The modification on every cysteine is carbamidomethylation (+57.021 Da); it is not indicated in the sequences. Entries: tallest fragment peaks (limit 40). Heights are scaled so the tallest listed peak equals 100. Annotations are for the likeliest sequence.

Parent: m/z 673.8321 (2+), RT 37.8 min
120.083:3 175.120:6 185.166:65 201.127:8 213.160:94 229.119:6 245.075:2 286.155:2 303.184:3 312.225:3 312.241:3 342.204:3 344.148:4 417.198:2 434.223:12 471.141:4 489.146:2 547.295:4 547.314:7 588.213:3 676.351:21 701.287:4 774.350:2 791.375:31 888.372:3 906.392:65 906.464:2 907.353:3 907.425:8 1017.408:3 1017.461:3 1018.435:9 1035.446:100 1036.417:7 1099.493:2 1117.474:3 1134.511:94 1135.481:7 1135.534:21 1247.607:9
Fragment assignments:
175.120  y1 +R
434.223  y3 +MQ
547.295  y4 +I
676.351  y5 +E
791.375  y6 +D
906.392  y7 +D
1035.446  y8 +E
1134.511  y9 +V
1247.607  y10 +L
213.160  b2 +VL
312.225  b3 +V
286.155  y2-NH3
417.198  y3-NH3
774.350  y6-NH3
888.372  y7-H2O
1117.474  y9-NH3
185.166  a2
229.119  int VE
342.204  int LVE
344.148  int VED
489.146  int EDDE
Shortlist:
#1 VLVEDDEIMQR - 0.99
Molecular formula: C56H95N15O21S
Theoretical neutral mass: 1345.6548 Da
Bonds covered: 9 of 10
Neutral mass: 1345.650 Da
Order taken from the database: M9-Q10

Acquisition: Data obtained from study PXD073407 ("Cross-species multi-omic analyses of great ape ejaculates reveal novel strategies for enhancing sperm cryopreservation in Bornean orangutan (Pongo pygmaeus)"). The study covers Pan troglodytes and Pongo pygmaeus. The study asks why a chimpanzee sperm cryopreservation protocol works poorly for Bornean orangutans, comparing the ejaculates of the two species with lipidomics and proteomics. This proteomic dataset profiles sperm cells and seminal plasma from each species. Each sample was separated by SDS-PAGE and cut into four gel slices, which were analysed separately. The sample: material: seminal plasma. The digestion used trypsin. MS instrument: Orbitrap Fusion.